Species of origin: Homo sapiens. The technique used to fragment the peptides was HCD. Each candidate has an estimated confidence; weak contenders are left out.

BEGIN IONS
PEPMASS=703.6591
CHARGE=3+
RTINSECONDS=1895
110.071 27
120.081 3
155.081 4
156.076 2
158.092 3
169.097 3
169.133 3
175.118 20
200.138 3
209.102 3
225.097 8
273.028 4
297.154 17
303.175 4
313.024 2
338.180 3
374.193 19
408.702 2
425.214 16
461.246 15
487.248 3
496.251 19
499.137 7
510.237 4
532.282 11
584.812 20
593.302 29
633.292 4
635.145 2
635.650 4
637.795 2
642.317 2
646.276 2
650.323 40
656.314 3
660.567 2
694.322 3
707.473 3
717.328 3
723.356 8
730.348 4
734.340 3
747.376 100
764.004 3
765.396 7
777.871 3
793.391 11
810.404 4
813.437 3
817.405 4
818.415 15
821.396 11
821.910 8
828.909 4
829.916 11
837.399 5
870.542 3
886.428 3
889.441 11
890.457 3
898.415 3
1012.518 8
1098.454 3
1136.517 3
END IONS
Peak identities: 175.12 -> y1, 425.21 -> y3, 496.25 -> y4, 593.30 -> y5, 297.15 -> y5^2, 650.32 -> y6, 747.38 -> y7, 374.19 -> y7^2, 818.42 -> y8, 889.44 -> y9, 338.18 -> b3, 646.28 -> b12^2, 158.09 -> y1-NH3, 633.29 -> y6-NH3, 730.35 -> y7-NH3, 155.08 -> PG internal, 169.10 -> AP internal, 209.10 -> AH internal, 225.10 -> SH internal, 110.07 -> imm. H
Best match: LSHC[Carbamidomethyl]PIAHSGC[Carbamidomethyl]AAPGPASYR 90%
Molecular formula: C89H137N29O27S2
Backbone bonds with an ion: 9 of 19
Protein match: Transcription cofactor vestigial-like protein 4 (VGLL4, Q14135)
Position in protein: 177-196
Measured neutral mass: 2107.955 Da
Stretches of unproven order: L1-H3, C4-C11, S18-Y19